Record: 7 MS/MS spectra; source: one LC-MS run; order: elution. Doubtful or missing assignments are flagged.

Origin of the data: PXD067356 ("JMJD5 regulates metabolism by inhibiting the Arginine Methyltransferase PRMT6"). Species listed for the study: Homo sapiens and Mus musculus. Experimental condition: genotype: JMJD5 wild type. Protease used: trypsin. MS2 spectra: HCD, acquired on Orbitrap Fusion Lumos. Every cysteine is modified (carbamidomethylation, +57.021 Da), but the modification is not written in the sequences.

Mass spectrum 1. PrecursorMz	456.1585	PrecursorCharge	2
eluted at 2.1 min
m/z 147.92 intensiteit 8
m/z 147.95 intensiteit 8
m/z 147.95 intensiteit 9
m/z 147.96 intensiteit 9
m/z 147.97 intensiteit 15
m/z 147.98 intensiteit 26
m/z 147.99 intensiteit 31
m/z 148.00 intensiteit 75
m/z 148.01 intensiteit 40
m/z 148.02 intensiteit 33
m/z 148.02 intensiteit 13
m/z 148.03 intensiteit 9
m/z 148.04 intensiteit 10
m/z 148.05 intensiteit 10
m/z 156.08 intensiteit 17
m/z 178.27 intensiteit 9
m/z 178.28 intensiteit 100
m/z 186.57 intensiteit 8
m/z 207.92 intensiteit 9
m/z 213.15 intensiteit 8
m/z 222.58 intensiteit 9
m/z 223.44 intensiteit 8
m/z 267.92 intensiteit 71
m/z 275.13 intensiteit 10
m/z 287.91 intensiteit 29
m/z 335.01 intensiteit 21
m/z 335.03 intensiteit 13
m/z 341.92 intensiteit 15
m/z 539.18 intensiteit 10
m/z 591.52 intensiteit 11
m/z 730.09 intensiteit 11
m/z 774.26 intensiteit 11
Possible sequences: no confident match

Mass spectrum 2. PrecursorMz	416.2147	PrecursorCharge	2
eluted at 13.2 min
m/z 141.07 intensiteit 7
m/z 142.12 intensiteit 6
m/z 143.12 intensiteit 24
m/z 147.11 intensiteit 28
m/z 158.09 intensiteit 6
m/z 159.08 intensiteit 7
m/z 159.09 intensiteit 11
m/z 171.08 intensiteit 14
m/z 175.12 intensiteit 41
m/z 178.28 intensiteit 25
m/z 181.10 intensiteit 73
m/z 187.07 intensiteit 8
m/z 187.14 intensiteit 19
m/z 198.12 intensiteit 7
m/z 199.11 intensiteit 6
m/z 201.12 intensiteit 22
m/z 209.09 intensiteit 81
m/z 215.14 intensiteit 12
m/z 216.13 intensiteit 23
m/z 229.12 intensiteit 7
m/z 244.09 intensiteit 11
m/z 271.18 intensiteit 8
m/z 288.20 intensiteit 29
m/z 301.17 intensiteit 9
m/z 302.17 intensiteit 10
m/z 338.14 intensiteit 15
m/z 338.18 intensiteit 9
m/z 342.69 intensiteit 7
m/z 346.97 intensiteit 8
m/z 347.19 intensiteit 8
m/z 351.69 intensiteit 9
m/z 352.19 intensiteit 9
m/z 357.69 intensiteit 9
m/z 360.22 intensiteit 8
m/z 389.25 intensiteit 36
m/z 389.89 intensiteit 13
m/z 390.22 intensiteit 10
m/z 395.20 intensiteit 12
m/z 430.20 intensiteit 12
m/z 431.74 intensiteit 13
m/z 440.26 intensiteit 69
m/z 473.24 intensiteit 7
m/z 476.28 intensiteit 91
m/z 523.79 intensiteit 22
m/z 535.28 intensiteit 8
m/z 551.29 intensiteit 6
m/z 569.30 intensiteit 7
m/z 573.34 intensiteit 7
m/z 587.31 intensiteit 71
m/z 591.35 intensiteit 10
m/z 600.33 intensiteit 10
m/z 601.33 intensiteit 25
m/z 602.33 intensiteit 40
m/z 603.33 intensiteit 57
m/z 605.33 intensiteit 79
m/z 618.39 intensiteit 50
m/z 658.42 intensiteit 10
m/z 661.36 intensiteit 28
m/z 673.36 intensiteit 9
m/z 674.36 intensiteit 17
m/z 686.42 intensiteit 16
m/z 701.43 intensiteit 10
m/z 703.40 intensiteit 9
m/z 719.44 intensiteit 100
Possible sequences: not identified

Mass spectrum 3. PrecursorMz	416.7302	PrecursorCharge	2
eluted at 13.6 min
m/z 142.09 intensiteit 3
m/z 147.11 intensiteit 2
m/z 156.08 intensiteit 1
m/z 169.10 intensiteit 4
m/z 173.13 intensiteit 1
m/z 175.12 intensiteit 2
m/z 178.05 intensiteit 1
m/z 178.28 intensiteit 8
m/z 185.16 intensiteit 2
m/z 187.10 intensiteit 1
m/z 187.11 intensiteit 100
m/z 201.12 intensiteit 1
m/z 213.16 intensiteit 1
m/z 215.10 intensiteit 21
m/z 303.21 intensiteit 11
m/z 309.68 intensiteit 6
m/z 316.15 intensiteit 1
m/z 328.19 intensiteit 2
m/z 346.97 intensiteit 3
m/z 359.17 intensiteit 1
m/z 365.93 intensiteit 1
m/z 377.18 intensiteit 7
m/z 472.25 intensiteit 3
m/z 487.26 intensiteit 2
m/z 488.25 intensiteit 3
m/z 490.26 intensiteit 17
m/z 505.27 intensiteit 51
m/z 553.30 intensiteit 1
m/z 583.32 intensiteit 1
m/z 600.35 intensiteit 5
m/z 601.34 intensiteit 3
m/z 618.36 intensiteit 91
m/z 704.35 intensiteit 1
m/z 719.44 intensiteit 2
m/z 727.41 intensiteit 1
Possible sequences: {"DVLSDRK": 0.45}
Explained peaks: {"a2": 187.11, "y5": 618.36, "y4": 505.27, "b2": 215.10, "y2": 303.21, "y5^2": 309.68, "y5-H2O": 600.35, "internal LSDR": 472.25, "y5-NH3": 601.34, "y4-NH3": 488.25, "internal VL-CO": 185.16, "y4-H2O": 487.26, "b3": 328.19, "y1": 147.11, "internal LSD": 316.15, "internal LS": 201.12, "internal LS-CO": 173.13, "internal VL": 213.16, "internal SDR": 359.17}

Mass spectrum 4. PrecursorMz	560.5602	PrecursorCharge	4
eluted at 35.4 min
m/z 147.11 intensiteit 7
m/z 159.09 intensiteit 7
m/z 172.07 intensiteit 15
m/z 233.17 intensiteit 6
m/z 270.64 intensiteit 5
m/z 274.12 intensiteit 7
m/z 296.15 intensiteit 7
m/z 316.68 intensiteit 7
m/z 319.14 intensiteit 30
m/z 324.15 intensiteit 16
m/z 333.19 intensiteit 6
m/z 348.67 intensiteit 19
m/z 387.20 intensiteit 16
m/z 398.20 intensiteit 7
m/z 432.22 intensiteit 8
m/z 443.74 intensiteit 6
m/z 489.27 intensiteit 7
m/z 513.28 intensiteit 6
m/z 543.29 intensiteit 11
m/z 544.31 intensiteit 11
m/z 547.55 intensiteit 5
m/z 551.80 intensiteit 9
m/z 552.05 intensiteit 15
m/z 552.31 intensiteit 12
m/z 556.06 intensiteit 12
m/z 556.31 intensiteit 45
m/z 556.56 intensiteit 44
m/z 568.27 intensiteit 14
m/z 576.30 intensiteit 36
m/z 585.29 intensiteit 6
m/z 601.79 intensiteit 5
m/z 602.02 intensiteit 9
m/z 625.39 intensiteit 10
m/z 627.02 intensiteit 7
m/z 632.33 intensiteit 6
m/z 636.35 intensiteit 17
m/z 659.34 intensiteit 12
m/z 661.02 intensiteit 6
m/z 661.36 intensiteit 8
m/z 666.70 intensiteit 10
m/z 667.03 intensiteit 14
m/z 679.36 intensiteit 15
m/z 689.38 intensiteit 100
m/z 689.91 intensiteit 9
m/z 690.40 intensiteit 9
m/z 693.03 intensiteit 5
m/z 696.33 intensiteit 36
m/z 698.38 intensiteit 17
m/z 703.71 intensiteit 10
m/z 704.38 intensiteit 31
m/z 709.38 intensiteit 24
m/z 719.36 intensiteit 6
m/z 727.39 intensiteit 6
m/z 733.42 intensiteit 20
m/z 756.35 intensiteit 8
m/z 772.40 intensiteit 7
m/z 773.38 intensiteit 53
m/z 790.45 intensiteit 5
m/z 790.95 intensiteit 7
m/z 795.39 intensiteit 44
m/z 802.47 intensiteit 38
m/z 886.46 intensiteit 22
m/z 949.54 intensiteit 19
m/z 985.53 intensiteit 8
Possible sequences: {"LQRDFNSELLRLRQHWK": 0.90}
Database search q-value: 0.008
Explained peaks: {"prec-NH3^4": 556.31, "prec-NH3^4 iso1": 556.56, "y16^3": 709.38, "y11^2": 733.42, "b15^3": 636.35, "b16^3": 698.38, "y15^3 iso1": 667.03, "prec-H2O^4": 556.06, "y9^2": 625.39, "y15^3": 666.70, "y10^2": 689.91, "y1": 147.11, "y12^2 iso1": 790.95, "W immonium": 159.09, "b4": 513.28, "y2": 333.19, "y12^2": 790.45}
Probably co-isolated: GNFILSAGVDK/2 at m/z 560.80, with b2 172.07, b3 319.14, b4 432.22, y5 489.27, y6 576.30, y7 689.38, y8 802.47, y9 949.54

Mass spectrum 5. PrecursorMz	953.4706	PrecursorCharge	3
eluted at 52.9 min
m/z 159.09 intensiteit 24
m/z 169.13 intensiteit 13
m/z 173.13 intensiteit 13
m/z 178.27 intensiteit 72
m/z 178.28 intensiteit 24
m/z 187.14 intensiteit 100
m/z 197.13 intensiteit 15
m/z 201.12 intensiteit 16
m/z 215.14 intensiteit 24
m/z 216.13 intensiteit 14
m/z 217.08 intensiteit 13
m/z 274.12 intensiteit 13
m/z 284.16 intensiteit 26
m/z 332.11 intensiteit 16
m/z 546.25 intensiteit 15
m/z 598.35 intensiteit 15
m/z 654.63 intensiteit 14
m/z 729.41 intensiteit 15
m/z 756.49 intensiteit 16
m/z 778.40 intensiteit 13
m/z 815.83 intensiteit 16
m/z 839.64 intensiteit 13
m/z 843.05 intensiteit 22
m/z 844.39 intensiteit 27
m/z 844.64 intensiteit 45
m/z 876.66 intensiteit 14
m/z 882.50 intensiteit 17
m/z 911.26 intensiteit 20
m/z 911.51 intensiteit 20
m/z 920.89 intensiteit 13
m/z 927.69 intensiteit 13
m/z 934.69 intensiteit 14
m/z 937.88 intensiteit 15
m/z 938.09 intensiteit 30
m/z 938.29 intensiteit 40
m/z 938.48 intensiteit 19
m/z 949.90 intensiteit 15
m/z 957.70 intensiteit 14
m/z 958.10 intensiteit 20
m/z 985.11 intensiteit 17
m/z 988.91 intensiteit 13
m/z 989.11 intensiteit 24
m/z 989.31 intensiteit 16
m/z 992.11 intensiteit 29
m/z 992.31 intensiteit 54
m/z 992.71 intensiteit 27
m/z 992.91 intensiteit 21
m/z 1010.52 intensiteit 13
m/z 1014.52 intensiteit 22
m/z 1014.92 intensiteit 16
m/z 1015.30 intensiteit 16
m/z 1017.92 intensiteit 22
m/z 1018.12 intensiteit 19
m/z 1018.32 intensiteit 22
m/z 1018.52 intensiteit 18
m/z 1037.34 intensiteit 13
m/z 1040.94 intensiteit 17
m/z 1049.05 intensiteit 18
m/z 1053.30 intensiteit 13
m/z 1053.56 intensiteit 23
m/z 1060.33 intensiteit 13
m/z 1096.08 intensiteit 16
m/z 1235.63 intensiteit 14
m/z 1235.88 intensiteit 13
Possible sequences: no peptide assigned

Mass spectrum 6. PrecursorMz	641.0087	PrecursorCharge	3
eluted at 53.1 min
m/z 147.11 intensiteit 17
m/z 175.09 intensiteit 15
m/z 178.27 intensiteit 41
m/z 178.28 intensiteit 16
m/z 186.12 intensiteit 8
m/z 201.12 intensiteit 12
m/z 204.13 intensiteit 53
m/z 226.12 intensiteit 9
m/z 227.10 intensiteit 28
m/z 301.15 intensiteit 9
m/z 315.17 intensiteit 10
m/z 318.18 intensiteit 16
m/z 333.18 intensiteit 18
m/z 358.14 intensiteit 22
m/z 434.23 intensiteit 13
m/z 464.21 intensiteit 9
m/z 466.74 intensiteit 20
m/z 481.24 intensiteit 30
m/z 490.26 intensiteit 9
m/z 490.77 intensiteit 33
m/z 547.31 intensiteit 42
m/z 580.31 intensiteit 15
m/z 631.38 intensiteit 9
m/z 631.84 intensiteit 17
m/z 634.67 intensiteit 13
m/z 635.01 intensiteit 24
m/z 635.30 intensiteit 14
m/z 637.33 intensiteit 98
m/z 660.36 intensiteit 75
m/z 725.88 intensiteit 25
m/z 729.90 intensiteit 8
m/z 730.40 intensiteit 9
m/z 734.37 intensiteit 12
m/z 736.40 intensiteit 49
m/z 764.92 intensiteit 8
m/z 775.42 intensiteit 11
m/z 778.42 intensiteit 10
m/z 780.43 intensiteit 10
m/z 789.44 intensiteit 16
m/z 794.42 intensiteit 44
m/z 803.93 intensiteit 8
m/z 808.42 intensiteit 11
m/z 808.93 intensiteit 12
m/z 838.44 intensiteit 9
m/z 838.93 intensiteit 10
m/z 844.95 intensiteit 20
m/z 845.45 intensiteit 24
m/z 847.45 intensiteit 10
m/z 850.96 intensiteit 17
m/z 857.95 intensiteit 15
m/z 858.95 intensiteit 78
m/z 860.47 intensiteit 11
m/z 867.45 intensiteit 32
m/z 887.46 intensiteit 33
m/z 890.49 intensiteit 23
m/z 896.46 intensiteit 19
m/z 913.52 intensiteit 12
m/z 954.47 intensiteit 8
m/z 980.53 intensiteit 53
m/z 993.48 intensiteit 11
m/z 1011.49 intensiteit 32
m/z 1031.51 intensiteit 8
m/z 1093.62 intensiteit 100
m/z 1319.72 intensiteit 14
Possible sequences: not identified
Some peaks fit a peptide that may have been co-isolated: THLRDMIILPEMVGSMVGVYNGK/4 at m/z 640.83, with y1 147.11, y2 204.13, y3 318.18, y4 481.24, y5 580.31, y6 637.33, y7 736.40, b7 867.45, y9 954.47, b8 980.53, y10 1011.49, b9 1093.62, b11 1319.72

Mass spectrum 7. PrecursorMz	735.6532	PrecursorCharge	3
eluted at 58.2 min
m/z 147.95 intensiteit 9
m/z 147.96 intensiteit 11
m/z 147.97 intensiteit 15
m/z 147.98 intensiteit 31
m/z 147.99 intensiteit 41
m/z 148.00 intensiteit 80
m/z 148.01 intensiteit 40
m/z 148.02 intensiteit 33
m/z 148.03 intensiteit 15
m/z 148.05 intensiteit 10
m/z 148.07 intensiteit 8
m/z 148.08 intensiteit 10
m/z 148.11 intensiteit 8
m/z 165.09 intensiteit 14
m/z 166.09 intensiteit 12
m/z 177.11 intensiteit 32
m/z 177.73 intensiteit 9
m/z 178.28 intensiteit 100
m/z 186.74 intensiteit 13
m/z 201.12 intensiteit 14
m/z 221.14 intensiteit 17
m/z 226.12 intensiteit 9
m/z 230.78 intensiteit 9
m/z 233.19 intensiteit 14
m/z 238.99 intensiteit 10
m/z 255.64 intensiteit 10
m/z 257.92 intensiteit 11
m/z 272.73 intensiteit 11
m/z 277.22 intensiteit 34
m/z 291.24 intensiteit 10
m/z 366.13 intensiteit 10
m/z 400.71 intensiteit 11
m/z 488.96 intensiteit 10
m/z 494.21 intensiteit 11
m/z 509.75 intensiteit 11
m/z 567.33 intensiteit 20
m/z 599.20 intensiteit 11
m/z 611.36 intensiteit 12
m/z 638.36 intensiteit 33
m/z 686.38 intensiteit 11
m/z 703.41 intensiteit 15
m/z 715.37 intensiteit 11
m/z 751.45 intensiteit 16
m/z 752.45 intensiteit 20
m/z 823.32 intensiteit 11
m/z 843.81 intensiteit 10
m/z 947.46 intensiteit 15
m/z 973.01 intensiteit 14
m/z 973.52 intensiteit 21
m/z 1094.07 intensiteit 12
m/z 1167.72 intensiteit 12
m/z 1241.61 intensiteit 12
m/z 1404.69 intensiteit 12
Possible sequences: no peptide assigned